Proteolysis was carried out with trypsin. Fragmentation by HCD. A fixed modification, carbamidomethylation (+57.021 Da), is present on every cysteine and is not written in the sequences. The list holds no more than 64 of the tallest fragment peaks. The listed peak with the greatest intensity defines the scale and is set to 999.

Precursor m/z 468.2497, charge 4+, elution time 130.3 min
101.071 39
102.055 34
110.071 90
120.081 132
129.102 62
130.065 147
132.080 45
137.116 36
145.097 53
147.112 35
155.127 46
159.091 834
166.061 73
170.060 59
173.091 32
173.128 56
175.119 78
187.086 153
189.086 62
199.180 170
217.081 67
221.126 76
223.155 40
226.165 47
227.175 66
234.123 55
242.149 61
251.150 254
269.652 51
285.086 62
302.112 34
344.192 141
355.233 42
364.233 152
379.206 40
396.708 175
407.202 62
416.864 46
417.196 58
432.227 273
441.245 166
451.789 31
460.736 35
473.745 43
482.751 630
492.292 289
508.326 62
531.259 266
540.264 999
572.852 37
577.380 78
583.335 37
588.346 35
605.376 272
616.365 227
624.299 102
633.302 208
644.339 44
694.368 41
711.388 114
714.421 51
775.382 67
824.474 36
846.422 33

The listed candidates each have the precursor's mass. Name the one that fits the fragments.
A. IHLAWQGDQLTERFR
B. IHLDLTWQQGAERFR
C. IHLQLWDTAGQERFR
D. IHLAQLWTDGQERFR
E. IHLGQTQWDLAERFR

It's C: IHLQLWDTAGQERFR.

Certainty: secure, 99%
Peaks accounted for: {"175.119": "y_1", "396.708": "y_6^2", "432.227": "y_7^2", "482.751": "y_8^2", "540.264": "y_9^2", "633.302": "y_10^2", "251.150": "b_2", "364.233": "b_3", "492.292": "b_4", "605.376": "b_5", "775.382": "y_6-NH3", "846.422": "y_7-NH3", "473.745": "y_8-H2O^2", "531.259": "y_9-H2O^2", "624.299": "y_10-H2O^2", "588.346": "b_5-NH3", "223.155": "a_2", "577.380": "a_5", "145.097": "TA-CO internal", "173.091": "TA internal", "189.086": "DT-CO internal", "217.081": "DT internal", "242.149": "LQ internal", "302.112": "WD internal", "355.233": "LQL internal", "379.206": "HLQ internal", "101.071": "immonium Q", "102.055": "immonium E", "110.071": "immonium H", "120.081": "immonium F", "159.091": "immonium W"}